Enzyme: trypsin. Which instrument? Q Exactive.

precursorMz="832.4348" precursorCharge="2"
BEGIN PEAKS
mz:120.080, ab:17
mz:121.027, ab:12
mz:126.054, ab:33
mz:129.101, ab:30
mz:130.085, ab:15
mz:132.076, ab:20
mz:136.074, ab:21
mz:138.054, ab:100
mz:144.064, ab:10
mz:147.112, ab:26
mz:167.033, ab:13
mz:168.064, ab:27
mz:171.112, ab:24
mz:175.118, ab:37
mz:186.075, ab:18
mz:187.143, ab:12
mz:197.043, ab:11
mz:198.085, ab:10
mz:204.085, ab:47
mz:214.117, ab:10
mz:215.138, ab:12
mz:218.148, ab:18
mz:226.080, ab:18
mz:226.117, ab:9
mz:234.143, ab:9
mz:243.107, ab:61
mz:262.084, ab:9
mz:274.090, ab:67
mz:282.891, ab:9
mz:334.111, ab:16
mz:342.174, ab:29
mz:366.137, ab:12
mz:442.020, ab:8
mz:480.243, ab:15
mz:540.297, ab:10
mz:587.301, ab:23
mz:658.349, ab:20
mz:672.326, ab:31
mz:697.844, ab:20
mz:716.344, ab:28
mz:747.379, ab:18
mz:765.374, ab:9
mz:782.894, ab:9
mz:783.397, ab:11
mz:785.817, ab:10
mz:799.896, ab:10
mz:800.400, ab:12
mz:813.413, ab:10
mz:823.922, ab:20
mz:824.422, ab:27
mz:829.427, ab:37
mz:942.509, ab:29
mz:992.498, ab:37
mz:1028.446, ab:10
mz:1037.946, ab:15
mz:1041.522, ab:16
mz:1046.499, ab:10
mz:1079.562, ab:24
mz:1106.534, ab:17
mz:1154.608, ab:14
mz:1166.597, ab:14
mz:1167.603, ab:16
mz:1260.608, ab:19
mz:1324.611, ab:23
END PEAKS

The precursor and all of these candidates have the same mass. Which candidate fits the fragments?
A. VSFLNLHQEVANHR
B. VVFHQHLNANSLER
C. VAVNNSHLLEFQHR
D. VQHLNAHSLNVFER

The answer is C, VAVNNSHLLEFQHR. b and y ions with a match: 3 for A, 2 for B, 11 for C and 2 for D.

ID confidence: 99%
Identified fragments:
mz,ion
120.080,imm F
171.112,b2
175.118,y1
587.301,y4
697.844,y11^2
716.344,y5
747.379,y12^2
782.894,y13^2
783.397,y13^2 M+1
823.922,p-NH3^2
824.422,p-NH3^2 M+1
829.427,y6
942.509,y7
1079.562,y8
1166.597,y9
1167.603,y9 M+1